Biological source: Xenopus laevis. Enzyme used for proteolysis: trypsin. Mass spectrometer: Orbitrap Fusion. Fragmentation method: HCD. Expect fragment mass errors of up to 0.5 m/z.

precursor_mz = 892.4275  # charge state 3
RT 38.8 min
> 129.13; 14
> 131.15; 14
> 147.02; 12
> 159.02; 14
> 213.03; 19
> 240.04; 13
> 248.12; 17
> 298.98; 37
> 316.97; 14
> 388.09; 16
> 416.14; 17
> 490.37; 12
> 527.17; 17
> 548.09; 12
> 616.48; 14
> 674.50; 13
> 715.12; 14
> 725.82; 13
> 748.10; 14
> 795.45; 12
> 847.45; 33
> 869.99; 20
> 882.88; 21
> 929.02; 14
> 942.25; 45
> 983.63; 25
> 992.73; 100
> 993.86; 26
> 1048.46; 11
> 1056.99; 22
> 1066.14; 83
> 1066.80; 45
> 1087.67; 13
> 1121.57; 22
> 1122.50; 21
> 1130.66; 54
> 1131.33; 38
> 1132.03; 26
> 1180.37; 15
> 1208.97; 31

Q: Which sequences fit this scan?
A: SATGVEFTTSGTSNTDSGKVNGSLETK
Confidence in the match: almost certain
Next best: none

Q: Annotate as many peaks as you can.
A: 129.13 = y_1-H2O; 147.02 = y_1; 159.02 = b_2; 248.12 = y_2; 298.98 = b_4-H2O; 316.97 = b_4; 416.14 = b_5; 490.37 = y_4; 527.17 = b_6-H2O; 725.82 = y_14^2; 847.45 = y_8; 942.25 = y_19^2; 983.63 = y_20-H2O^2; 992.73 = y_20^2; 1056.99 = y_21-H2O^2; 1066.14 = y_21^2; 1121.57 = b_12-H2O or y_22-H2O^2; 1130.66 = y_22^2; 1180.37 = y_23^2; 1208.97 = y_24^2

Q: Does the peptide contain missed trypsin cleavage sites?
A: 1 altogether: after K19.

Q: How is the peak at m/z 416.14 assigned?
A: m/z: 416.14 | Ion: b_5 | Description: the first 5 residues (SATGV), charge 1+

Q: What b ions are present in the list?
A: b2, b4 and b5.